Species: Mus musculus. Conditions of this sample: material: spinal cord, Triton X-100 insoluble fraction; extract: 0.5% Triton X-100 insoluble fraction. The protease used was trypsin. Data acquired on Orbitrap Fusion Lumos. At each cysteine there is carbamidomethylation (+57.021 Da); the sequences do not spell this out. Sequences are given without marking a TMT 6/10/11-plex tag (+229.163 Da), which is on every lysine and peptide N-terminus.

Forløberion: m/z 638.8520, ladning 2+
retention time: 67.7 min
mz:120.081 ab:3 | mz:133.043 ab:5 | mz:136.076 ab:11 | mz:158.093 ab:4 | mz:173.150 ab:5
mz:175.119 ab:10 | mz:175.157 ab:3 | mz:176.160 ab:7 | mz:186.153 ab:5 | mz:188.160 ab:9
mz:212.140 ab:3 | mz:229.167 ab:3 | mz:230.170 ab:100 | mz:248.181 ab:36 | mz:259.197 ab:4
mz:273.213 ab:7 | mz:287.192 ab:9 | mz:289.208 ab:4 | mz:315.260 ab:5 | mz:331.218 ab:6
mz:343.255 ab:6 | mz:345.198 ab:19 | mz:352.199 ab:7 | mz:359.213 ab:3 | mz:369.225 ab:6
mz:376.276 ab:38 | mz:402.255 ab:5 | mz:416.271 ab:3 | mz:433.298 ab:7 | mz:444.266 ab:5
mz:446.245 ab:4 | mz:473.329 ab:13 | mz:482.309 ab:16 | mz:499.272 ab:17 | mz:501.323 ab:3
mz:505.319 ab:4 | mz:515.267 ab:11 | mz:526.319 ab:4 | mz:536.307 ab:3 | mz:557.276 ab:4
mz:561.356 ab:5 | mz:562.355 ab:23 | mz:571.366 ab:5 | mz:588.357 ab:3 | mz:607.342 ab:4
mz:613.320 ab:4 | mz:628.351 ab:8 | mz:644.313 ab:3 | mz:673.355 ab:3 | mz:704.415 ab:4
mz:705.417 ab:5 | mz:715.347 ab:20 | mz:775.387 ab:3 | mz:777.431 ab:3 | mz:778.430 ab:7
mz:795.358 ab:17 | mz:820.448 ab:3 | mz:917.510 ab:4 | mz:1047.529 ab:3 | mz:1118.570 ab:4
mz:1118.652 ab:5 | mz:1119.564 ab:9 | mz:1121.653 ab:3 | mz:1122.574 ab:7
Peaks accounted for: 376.276 y(1), 562.355 y(2), 778.430 y(4), 287.192 b(1), 499.272 b(3), 715.347 b(5), 259.197 a(1), 230.170 intact tag
What it could be:
- GPDTDWK (prob. 95%)
Mods: only the fixed ones
Chemical formula: C52[13C]8H91N11[15N]2O17
Precursor mass error: +2.3 ppm
Bond coverage: 4 of 6
Taxon: Mus musculus
Precursor neutral mass: 1275.689 Da
Stretches of unproven order: P2-D3, T4-D5